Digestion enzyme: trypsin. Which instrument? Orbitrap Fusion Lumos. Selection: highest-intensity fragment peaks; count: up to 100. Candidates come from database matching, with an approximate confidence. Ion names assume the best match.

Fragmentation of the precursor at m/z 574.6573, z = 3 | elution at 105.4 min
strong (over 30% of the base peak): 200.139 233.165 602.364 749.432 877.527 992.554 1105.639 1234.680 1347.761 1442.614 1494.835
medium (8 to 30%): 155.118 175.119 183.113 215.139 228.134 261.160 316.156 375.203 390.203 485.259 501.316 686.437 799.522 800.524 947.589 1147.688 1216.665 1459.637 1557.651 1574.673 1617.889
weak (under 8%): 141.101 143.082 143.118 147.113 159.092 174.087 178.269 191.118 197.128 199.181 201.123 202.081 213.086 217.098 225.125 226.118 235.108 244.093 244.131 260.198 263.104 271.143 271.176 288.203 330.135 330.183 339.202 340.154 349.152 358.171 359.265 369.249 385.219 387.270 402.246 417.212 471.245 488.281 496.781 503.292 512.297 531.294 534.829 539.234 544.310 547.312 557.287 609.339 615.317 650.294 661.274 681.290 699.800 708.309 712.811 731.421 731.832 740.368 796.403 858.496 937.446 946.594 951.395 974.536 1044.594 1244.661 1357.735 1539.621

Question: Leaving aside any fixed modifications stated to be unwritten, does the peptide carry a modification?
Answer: No modifications to list.

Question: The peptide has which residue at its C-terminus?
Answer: R, that is, arginine.

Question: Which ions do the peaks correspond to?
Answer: y1 at 175.119, y2 at 288.203, y3 at 402.246, y4 at 501.316, y5 at 602.364, y6 at 749.432, y7 at 877.527, y8 at 992.554, y8^2+ at 496.781, y9 at 1105.639, y10 at 1234.680, y11 at 1347.761, y12 at 1494.835, b2 at 228.134, b3 at 375.203, y2-NH3 at 271.176, y3-NH3 at 385.219, y6-H2O at 731.421, y8-H2O at 974.536, y10-H2O at 1216.665, a2 at 200.139, TV-H2O internal at 183.113, TV internal at 201.123, LF-CO internal at 233.165, DK internal at 244.131, LF internal at 261.160, FIE internal at 390.203, IELD internal at 471.245

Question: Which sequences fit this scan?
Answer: NLFIELDKFTVNLR (99%)

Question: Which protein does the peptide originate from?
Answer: Tyrosinase copper-binding domain-containing protein (g.24547, A0A1B6ERM2, Cuerna arida), residues 432 to 445.

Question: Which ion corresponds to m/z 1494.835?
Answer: Ion: y12. m/z: 1494.835. Corresponds to the last 12 residues (FIELDKFTVNLR), charge 1+.

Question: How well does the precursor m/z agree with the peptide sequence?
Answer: The calculated m/z is 574.6577, so the error is -0.7 ppm.

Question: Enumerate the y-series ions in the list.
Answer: y1, y2, y3, y4, y5, y6, y7, y8, y9, y10, y11 and y12.